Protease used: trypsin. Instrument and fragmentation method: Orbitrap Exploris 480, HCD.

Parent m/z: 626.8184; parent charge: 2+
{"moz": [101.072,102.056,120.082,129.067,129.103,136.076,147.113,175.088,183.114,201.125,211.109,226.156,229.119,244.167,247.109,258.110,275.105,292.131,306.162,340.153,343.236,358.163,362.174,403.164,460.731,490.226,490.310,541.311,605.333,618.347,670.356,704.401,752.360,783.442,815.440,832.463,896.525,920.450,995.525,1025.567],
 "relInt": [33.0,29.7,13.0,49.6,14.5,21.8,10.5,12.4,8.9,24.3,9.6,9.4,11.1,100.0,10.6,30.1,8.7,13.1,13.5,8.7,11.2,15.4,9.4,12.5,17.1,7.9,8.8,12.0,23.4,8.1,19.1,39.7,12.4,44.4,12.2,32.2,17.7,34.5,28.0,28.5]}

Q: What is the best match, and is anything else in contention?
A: GAEYQVDFVPK
Certainty: confident, 99%

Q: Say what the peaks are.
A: a2 (101.072), immonium E (102.056), immonium F (120.082), b2 (129.067), y1-H2O (129.103), immonium Y (136.076), y1 (147.113), y2-H2O (226.156), y2 (244.167), b3 (258.110), YQ internal (292.131), y3 (343.236), VDF internal (362.174), b4-H2O (403.164), y4 (490.310), y5 (605.333), y6 (704.401), y7-NH3 (815.440), y7 (832.463), y8 (995.525)